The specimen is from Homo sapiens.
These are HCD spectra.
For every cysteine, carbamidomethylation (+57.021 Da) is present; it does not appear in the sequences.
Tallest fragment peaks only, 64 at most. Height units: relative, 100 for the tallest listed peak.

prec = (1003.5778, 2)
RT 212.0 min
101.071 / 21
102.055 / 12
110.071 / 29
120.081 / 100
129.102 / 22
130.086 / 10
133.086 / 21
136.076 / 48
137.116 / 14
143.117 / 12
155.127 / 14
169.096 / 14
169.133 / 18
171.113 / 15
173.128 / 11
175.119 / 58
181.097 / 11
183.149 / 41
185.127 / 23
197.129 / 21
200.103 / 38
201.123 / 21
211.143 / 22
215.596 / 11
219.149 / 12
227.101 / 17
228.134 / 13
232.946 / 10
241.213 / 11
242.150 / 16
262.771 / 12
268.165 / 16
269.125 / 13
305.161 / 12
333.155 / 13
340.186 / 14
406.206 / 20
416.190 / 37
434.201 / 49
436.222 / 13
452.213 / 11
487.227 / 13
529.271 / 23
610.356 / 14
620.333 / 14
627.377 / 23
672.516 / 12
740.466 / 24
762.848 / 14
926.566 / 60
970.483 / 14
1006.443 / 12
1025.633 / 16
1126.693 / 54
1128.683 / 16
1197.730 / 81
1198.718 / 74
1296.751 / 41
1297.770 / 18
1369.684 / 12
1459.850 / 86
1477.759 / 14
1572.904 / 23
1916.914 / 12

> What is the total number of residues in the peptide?
Length: 19 residues.

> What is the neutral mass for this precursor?
First m/z − 1.00728, then × 2: 2005.141 Da.

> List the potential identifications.
1. TAGGFIYVATVSVLPELLR, 99%

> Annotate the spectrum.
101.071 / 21 ?
102.055 / 12 Imm-E
110.071 / 29 ?
120.081 / 100 Imm-F
129.102 / 22 ?
130.086 / 10 ?
133.086 / 21 ?
136.076 / 48 Imm-Y
137.116 / 14 ?
143.117 / 12 internal-VA-CO
155.127 / 14 ?
169.096 / 14 ?
169.133 / 18 ?
171.113 / 15 internal-VA
173.128 / 11 internal-TV-CO
175.119 / 58 y1
181.097 / 11 ?
183.149 / 41 internal-LP-CO
185.127 / 23 ?
197.129 / 21 ?
200.103 / 38 ?
201.123 / 21 internal-TV
211.143 / 22 internal-LP
215.596 / 11 ?
219.149 / 12 ?
227.101 / 17 internal-PE
228.134 / 13 ?
232.946 / 10 ?
241.213 / 11 ?
242.150 / 16 ?
262.771 / 12 ?
268.165 / 16 ?
269.125 / 13 b4-H2O
305.161 / 12 ?
333.155 / 13 internal-AGGF
340.186 / 14 internal-LPE
406.206 / 20 a5
416.190 / 37 b5-H2O
434.201 / 49 b5
436.222 / 13 ?
452.213 / 11 ?
487.227 / 13 ?
529.271 / 23 b6-H2O
610.356 / 14 y5-NH3
620.333 / 14 ?
627.377 / 23 y5
672.516 / 12 ?
740.466 / 24 y6
762.848 / 14 ?
926.566 / 60 y8
970.483 / 14 ?
1006.443 / 12 ?
1025.633 / 16 y9
1126.693 / 54 ?
1128.683 / 16 ?
1197.730 / 81 y11
1198.718 / 74 ?
1296.751 / 41 ?
1297.770 / 18 ?
1369.684 / 12 ?
1459.850 / 86 y13
1477.759 / 14 ?
1572.904 / 23 ?
1916.914 / 12 ?